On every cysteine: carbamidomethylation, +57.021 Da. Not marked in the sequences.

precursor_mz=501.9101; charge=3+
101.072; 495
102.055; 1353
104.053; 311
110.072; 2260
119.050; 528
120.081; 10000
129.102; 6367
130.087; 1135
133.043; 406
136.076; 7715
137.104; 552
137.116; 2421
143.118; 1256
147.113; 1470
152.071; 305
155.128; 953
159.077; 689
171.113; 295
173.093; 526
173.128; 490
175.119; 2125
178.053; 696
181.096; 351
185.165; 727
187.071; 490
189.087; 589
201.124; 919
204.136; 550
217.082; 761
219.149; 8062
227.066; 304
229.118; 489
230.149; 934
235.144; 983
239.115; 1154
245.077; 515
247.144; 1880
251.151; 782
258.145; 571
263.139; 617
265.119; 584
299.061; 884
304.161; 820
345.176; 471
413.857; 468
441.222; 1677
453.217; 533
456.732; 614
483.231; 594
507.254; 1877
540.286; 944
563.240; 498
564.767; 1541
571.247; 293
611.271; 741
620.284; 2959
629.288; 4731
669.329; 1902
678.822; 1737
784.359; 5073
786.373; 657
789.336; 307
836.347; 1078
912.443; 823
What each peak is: y1 at 175.119, y2 at 304.161, y3 at 441.222, y4 at 540.286, y5 at 669.329, y6 at 784.359, y7 at 912.443, y7++ at 456.732, y8++ at 507.254, y9++ at 564.767, y10++ at 629.288, y11++ at 678.822, b2 at 247.144, y10-H2O++ at 620.284, a2 at 219.149, int. DT-CO at 189.087, int. VE-CO at 201.124, int. DT at 217.082, int. ED-H2O at 227.066, int. VE at 229.118, int. TK at 230.149, int. ED at 245.077, int. DTK at 345.176, immonium E at 102.055, immonium H at 110.072, immonium F at 120.081
What it could be:
#1 FVEDTKN(+0.98)EVHER: 0.99
PTMs: deamidation on N7 | Calculated mass: 1502.7001 Da | Backbone bonds with an ion: 11 of 11 | Neutral mass: 1502.708 Da

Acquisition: The sample analysed here came from Homo sapiens. Experimental condition: material: FFPE prostate tissue; extract: whole cell protein extract; method: super-SILAC spike-in, SAX fractionation, Q Exactive. The proteins were cleaved with trypsin. Fragmentation technique: HCD.